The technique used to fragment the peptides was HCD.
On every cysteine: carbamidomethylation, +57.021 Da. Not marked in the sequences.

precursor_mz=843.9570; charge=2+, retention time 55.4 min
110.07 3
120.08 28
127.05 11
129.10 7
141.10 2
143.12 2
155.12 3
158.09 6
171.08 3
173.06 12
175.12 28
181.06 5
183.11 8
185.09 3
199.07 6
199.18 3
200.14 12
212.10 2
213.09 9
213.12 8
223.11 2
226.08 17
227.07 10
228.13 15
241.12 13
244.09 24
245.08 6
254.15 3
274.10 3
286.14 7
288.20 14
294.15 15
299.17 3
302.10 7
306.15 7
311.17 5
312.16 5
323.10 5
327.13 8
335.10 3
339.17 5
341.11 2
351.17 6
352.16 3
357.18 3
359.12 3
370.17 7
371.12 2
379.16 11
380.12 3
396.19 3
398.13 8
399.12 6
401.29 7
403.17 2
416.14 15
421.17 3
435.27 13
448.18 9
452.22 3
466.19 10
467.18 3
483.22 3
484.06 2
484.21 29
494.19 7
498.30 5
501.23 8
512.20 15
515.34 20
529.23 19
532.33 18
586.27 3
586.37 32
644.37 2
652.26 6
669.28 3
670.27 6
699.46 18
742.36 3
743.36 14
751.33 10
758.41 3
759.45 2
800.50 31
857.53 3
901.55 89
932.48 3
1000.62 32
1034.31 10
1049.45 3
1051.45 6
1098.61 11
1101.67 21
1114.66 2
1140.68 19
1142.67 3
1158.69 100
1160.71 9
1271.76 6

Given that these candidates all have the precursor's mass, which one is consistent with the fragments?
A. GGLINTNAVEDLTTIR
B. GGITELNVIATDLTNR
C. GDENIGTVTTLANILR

C fits best.

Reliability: firm, 99%
What each peak is:
mz,ion
175.12,y1
288.20,y2
401.29,y3
515.34,y4
586.37,y5
699.46,y6
800.50,y7
901.55,y8
1000.62,y9
1101.67,y10
1158.69,y11
1271.76,y12
173.06,b2
302.10,b3
416.14,b4
529.23,b5
158.09,y1-NH3
498.30,y4-NH3
1140.68,y11-H2O
398.13,b4-H2O
399.12,b4-NH3
512.20,b5-NH3
669.28,b7-H2O
670.27,b7-NH3
274.10,a3
501.23,a5
200.14,int. NI-CO
226.08,int. EN-H2O
227.07,int. DE-H2O
228.13,int. NI
244.09,int. EN
245.08,int. DE
299.17,int. LAN
339.17,int. ENI-H2O
341.11,int. DEN-H2O
357.18,int. ENI
359.12,int. DEN